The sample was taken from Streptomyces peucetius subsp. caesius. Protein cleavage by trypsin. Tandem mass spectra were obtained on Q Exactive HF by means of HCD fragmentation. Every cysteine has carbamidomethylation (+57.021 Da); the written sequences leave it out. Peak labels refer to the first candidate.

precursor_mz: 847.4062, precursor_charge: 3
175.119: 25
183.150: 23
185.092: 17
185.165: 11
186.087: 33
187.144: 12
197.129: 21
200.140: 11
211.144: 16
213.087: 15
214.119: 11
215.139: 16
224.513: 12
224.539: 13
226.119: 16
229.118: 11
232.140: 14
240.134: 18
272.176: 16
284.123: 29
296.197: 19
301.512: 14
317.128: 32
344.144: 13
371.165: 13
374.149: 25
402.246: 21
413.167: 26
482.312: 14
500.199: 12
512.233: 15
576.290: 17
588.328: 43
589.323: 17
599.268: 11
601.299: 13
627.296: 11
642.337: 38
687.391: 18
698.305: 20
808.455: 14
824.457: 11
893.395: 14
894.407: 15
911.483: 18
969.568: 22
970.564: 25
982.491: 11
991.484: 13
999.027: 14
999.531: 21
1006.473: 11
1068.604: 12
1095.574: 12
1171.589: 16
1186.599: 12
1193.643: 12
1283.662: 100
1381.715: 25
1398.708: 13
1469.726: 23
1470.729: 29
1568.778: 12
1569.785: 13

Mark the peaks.
y11: 1283.662
y5: 588.328
y11^2: 642.337
b2: 186.087
b3: 317.128
PAD internal: 284.123
y13 13C: 1470.729
PADE internal: 413.167
b4: 374.149
y1: 175.119
y13: 1469.726
y4: 402.246
y8: 911.483
y6: 687.391
PADEV internal: 512.233
y2: 232.140
DEV internal: 344.144
y14 13C: 1569.785
y10: 1186.599
y14: 1568.778
y7: 824.457

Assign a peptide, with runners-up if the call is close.
NAMGVSPADEVADPFQSHVWGLGR
Assignment confidence: very strong, 99%

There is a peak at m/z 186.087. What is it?
That's b2 at m/z 186.087, in other words the first 2 residues (NA), charge 1+.